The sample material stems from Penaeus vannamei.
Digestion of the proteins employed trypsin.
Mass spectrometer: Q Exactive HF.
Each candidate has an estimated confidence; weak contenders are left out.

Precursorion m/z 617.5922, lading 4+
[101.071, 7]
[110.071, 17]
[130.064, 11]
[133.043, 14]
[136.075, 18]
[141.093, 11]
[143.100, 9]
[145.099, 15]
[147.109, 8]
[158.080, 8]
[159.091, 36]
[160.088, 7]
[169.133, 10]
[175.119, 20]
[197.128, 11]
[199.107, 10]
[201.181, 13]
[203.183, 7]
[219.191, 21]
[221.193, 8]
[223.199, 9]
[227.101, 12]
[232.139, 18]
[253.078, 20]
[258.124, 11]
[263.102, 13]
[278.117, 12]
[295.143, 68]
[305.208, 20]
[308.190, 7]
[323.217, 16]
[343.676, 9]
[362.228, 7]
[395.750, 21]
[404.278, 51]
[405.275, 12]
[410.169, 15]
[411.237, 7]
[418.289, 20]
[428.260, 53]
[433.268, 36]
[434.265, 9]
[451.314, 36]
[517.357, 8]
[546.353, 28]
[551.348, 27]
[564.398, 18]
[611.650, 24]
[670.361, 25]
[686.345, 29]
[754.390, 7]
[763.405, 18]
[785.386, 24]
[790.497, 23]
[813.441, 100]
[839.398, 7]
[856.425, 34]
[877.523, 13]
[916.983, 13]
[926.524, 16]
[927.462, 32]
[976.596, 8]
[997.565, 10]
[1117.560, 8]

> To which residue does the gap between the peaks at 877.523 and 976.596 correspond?
Here the gap is 99.073, a match for valine (V) with its residue mass of 99.068.

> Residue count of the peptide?
The peptide is 18 residues long.

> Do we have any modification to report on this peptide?
Yes, modified as follows: an iTRAQ 8-plex tag on the N-terminus, carbamidomethylation on C4 and an iTRAQ 8-plex tag on K18.

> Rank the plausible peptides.
(itraq8)-GAIC(cam)GLDGSVWAVSPELK(itraq8)
Probability: 0.99

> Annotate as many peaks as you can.
133.043 is imm. C(cam); 159.091 is imm. W; 305.208 is cleaved tag; 362.228 is b1; 395.750 is y4^2; 405.275 is a2; 433.268 is b2; 451.314 is y1; 546.353 is b3; 564.398 is y2; 763.405 is b5; 790.497 is y4; 877.523 is y5; 976.596 is y6; 1117.560 is b9-H2O